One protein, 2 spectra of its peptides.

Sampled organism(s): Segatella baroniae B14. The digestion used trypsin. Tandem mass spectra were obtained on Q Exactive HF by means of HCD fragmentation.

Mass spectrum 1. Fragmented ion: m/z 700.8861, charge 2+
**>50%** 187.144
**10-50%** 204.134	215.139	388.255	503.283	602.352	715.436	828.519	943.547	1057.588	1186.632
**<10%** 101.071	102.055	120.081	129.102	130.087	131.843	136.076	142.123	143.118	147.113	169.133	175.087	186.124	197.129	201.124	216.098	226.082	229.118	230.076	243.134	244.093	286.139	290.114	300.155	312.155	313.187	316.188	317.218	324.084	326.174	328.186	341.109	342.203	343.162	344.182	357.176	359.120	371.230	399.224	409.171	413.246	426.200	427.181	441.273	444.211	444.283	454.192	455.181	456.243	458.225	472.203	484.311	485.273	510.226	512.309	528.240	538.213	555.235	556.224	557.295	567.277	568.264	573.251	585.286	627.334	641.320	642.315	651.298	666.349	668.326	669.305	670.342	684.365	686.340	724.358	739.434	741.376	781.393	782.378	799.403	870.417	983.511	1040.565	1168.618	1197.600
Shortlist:
  TLENDILVDALGK [firm]
Peak assignments: a2 (187.14), y7 (715.44), b2 (215.14), y11 (1186.63), y6 (602.35), y5 (503.28), y10 (1057.59), y8 (828.52), y4 (388.26), y2 (204.13), y9 (943.55), y3 (317.22), int(END-H2O) (341.11), int(END) (359.12), y1-H2O (129.10), b3 (344.18), b5 (573.25), int(LVDA) (399.22), int(EN-H2O) (226.08), int(LEND) (472.20), int(LE) (243.13), int(NDI) (343.16), y11-H2O (1168.62), b5-NH3 (556.22), int(NDIL) (456.24), a3 (316.19), y1 (147.11), int(EN) (244.09), y10-NH3 (1040.57), b2-H2O (197.13), y2-H2O (186.12), int(LEN) (357.18), int(VDA) (286.14), imm E (102.06), int(DAL) (300.16), int(ND) (230.08), b6-NH3 (669.31), int(LVD) (328.19), int(DILV) (441.27), b6 (686.34), int(DIL) (342.20), b6-H2O (668.33), y1-NH3 (130.09), b3-H2O (326.17), y4-NH3 (371.23), int(DI-CO) (201.12), b4 (458.23), int(DI) (229.12), y5-H2O (485.27), int(EN-CO) (216.10)

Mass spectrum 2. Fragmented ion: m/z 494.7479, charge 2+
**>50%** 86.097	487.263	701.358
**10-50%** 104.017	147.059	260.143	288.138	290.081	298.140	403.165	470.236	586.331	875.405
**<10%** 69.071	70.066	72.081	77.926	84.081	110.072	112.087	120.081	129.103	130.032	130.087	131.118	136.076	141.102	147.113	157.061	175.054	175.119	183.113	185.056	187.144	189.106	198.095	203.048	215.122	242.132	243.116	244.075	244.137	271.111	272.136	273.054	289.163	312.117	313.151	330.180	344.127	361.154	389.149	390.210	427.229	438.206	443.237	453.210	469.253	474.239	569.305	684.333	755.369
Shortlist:
  IC(pam)DVPTNR [good]
Peak assignments: imm L/I (86.10), y4 (487.26), y6 (701.36), y5 (586.33), a2 (260.14), int(C(pam)D) (290.08), y7 (875.41), b3 (403.17), b2 (288.14), y4-NH3 (470.24), int(C(pam)DV) (389.15), y1 (175.12), y7++ (438.21), imm P (70.07), y4-H2O (469.25), y3 (390.21), imm V (72.08), y2-NH3 (272.14), y5-NH3 (569.31), y6-NH3 (684.33), y4++ (244.14), y2 (289.16), int(PTN) (313.15), imm R-NH3 (112.09)

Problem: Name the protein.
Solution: Peptidase, M16 family (PBR_1208, D8DZ96).

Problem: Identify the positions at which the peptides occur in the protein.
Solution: ICDVPTNR (124-131), TLENDILVDALGK (784-796).

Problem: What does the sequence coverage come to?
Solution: 21 of 942 amino acid residues (2%).